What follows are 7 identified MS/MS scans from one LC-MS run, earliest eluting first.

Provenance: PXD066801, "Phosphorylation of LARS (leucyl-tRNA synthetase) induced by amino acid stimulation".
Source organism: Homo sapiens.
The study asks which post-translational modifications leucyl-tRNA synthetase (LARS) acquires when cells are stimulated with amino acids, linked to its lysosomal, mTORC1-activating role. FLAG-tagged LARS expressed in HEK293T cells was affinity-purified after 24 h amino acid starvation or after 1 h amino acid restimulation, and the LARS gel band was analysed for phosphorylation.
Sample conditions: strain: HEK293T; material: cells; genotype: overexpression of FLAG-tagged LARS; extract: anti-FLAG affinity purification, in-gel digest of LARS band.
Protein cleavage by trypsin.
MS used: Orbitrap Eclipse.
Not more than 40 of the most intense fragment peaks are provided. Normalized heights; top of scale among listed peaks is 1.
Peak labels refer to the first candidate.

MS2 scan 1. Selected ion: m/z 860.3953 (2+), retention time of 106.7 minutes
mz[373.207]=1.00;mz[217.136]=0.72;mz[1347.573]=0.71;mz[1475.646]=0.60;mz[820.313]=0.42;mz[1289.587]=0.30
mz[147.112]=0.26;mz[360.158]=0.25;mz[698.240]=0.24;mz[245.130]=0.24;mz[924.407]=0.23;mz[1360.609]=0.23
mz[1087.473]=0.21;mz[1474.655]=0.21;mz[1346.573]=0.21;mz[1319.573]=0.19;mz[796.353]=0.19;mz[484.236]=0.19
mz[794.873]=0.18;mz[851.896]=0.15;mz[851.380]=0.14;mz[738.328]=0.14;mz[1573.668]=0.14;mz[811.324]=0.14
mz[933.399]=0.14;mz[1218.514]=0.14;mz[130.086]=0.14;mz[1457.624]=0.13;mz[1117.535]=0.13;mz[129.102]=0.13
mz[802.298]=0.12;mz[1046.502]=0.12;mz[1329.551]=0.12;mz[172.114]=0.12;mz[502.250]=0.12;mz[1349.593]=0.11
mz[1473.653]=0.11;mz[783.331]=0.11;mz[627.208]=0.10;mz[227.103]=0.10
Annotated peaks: 147.112 = y1 +K; 373.207 = y3 +PE; 502.250 = y4 +E; 796.353 = y13++; 1218.514 = b10; 1347.573 = b11 +E; 1573.668 = b13 +PE; 129.102 = y1-H2O; 130.086 = y1-NH3; 484.236 = y4-H2O; 1329.551 = b11-H2O; 1319.573 = a11; 851.380 = p-H2O++
Best match: KREWSDESAEEPEK, 90%
Precursor mass error: +0.7 ppm
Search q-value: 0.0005
Organism: Homo sapiens
Precursor neutral mass: 1718.776 Da

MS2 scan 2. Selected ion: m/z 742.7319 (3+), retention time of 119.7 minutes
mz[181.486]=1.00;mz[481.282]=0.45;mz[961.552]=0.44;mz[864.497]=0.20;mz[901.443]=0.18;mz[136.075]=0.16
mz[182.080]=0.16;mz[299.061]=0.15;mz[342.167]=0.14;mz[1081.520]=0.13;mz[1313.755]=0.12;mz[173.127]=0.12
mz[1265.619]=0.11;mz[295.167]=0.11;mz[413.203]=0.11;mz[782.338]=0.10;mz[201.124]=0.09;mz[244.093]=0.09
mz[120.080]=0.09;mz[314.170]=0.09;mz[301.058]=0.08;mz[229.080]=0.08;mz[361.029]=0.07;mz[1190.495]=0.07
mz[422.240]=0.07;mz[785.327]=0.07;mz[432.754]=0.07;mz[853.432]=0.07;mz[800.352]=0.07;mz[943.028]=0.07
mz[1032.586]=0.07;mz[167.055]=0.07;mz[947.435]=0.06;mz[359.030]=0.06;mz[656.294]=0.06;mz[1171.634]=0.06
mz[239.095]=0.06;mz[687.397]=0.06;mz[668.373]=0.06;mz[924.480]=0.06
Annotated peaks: 422.240 = y3 +FQK; 668.373 = y5 +FV; 864.497 = y7 +PV; 432.754 = y7++; 961.552 = y8 +P; 481.282 = y8++; 1032.586 = y9 +A; 1313.755 = y12 +PAI; 943.028 = y17++; 229.080 = b2 +(ac)-AD; 342.167 = b3 +L; 413.203 = b4 +A; 656.294 = b6 +NE; 785.327 = b7 +E; 1081.520 = b10 +KPA; 1265.619 = b12 +IA; 853.432 = b16++; 314.170 = a3; 244.093 = int(NE); 120.080 = imm F
Best match: (ac)-ADLANEEKPAIAPPVFVFQK, 99%
Precursor mass error: +0.3 ppm
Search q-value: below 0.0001
Organism: Homo sapiens
Precursor neutral mass: 2225.174 Da

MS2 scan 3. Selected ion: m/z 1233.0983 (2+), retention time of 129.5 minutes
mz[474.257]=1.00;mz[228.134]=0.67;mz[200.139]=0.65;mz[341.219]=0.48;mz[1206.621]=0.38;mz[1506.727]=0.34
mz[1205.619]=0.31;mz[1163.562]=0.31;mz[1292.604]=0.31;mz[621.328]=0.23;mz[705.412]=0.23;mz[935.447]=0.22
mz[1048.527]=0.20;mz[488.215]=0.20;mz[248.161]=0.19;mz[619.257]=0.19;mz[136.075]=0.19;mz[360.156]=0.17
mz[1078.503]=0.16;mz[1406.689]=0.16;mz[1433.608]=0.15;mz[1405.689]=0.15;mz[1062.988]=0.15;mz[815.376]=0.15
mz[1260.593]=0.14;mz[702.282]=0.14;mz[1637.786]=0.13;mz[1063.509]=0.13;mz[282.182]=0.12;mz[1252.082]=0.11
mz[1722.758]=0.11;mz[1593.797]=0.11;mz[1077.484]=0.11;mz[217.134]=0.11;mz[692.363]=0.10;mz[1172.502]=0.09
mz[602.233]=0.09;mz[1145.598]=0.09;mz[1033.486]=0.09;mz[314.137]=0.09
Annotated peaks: 248.161 = y2 +TK; 474.257 = y4 +PE; 621.328 = y5 +F; 692.363 = y6 +A; 935.447 = y8 +NE; 1048.527 = y9 +L; 1163.562 = y10 +D; 1292.604 = y11 +E; 1405.689 = y12 +I; 1506.727 = y13 +T; 1637.786 = y14 +M; 1062.988 = y18++; 228.134 = b2 +NL; 341.219 = b3 +I; 200.139 = a2; 360.156 = int(PFD); 488.215 = int(PFDQ); 619.257 = int(PFDQM); 1406.689 = y12 isotope
Best match: NLIPFDQMTIEDLNEAFPETK, 99%
Precursor mass error: -0.5 ppm
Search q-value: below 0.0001
Organism: Homo sapiens
Precursor neutral mass: 2464.182 Da

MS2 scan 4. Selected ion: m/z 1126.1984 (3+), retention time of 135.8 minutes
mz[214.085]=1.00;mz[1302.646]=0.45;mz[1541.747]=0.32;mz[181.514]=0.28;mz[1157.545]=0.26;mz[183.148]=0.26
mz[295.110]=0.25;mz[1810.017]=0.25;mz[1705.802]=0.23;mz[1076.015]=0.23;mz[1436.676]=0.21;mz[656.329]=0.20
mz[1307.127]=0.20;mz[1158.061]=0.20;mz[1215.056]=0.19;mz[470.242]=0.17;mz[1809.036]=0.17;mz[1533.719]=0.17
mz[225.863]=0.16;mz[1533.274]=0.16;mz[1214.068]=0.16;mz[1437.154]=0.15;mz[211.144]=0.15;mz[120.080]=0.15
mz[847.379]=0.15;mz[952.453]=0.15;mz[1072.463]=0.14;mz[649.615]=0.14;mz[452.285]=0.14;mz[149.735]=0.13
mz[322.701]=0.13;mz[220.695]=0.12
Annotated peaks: 1302.646 = y11; 1076.015 = y18++; 1157.545 = y19++ +Y; 1307.127 = y21++ +WL; 1436.676 = y23++ +MQ; 1541.747 = y25++ +PI; 295.110 = b2 +FM(ox); 470.242 = int(PIMQ); 120.080 = imm F
Best match: FM(ox)PIMQWLYFDALEC(cam)LPEDKEVLTEDK, 90%
Precursor mass error: -0.6 ppm
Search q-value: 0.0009
Organism: Homo sapiens
Precursor neutral mass: 3375.573 Da

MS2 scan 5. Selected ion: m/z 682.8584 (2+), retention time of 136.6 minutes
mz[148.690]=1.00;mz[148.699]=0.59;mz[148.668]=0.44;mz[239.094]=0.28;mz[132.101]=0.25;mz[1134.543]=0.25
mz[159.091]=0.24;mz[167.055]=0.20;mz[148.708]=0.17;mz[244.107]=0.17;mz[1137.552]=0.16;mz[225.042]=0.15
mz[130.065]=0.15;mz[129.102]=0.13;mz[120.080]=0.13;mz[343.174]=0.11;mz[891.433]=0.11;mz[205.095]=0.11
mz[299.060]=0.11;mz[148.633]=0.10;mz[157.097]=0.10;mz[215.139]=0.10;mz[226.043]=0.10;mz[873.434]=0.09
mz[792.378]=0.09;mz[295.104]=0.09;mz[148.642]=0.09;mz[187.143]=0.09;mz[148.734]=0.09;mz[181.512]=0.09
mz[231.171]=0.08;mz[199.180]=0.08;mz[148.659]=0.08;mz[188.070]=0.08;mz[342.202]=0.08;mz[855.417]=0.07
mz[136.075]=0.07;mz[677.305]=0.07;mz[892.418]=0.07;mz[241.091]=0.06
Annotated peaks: 132.101 = y1 +I; 231.171 = y2 +V; 215.139 = b2 +LT; 792.378 = b7; 891.433 = b8 +V; 1134.543 = b10 +WG; 873.434 = b8-H2O; 187.143 = a2; 343.174 = int(VWG); 120.080 = imm F; 159.091 = imm W
Best match: LTTAFEEVWGVI, 90%
Precursor mass error: -0.1 ppm
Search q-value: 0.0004
Organism: Homo sapiens
Precursor neutral mass: 1363.702 Da

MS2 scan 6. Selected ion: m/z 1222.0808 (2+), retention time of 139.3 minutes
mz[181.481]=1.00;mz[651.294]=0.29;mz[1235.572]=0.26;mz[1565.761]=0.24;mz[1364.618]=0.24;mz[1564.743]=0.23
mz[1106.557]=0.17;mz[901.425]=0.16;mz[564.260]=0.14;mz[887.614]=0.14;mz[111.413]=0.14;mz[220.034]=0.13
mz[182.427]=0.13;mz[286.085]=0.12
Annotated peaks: 564.260 = y4; 651.294 = y5 +S; 1235.572 = y10; 1364.618 = y11 +E; 1564.743 = y13 +SL
Best match: GFVTMTLESLEEIQDVSC(cam)AWK, 90%
Precursor mass error: +1.0 ppm
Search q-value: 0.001
Organism: Homo sapiens
Precursor neutral mass: 2442.147 Da

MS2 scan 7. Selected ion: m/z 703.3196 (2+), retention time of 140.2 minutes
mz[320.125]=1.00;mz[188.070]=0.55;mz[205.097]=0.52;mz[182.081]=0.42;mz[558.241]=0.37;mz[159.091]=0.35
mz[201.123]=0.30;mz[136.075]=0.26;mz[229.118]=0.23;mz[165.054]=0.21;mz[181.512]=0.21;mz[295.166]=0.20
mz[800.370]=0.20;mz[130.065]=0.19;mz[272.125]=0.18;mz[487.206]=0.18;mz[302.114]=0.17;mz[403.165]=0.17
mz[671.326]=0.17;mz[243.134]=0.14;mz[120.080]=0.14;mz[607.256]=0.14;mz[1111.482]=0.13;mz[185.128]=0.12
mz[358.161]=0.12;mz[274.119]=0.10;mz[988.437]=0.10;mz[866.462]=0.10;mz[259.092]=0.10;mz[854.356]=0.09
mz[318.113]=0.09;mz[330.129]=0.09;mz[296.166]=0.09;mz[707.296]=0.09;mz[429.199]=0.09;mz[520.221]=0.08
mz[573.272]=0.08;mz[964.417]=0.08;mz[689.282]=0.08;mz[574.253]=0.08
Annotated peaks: 520.221 = y4; 607.256 = y5 +S; 429.199 = b4; 558.241 = b5 +E
Best match: ADLEEQLSDEEK, 90%
Precursor mass error: -0.7 ppm
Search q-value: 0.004
Organism: Homo sapiens
Precursor neutral mass: 1404.625 Da